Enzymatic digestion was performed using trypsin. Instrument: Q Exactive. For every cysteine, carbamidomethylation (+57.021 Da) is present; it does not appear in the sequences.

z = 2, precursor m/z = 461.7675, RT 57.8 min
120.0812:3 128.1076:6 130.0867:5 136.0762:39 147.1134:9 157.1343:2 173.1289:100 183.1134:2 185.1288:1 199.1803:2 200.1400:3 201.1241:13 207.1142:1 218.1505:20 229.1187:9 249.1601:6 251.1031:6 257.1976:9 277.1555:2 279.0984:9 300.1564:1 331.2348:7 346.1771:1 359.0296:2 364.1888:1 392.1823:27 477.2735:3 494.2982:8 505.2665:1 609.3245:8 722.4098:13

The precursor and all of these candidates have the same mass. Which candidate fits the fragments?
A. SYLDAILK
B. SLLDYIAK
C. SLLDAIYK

SLLDYIAK, listed as B.

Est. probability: 99%
Ion assignments:
mz,ion
173.1289,a2
136.0762,imm(Y)
392.1823,internal LDY
218.1505,y2
201.1241,b2
722.4098,y6
147.1134,y1
279.0984,internal DY
229.1187,internal LD
494.2982,y4
609.3245,y5
331.2348,y3
249.1601,internal YI-CO
251.1031,internal DY-CO
130.0867,y1-NH3
200.1400,y2-H2O
477.2735,y4-NH3
277.1555,internal YI
183.1134,b2-H2O
157.1343,internal IA-CO
505.2665,internal LLDY
185.1288,internal IA